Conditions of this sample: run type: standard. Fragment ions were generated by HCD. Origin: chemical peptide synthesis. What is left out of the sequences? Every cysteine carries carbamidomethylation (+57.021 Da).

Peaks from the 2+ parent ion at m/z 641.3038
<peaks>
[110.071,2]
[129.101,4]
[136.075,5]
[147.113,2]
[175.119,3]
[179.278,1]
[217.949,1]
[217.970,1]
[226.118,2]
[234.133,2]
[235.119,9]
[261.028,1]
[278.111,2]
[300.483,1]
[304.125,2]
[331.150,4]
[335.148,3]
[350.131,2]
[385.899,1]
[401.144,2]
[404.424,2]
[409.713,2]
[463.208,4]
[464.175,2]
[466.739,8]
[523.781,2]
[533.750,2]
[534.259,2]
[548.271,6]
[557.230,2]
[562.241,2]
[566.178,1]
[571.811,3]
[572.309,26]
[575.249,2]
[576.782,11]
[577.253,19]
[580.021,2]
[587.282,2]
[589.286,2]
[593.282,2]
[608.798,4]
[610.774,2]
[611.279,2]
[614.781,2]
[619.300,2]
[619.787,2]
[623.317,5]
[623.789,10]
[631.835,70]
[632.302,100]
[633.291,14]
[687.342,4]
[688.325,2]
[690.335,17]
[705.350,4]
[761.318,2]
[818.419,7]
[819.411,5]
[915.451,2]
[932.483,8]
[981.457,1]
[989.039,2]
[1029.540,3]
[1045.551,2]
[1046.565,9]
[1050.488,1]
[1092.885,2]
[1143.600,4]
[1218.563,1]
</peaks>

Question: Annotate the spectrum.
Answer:
imm Y	136.08
y1	175.12
int YN	278.11
y2	335.15
b3	350.13
y6++	409.71
y3	463.21
b4	464.18
y7++	466.74
y8++	548.27
b5-NH3	575.25
y9++	576.78
y4	577.25
prec-H2O++	632.30
b6-H2O	687.34
b6-NH3	688.33
y5	690.34
b6	705.35
y6	818.42
b7	819.41
y7-NH3	915.45
y7	932.48

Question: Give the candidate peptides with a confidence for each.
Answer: EGYNKLNQCR (near certain)

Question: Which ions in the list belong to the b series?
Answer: b3, b4, b6 and b7.

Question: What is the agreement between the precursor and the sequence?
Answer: Compared with the calculated m/z (641.3039), the error amounts to -0.1 ppm.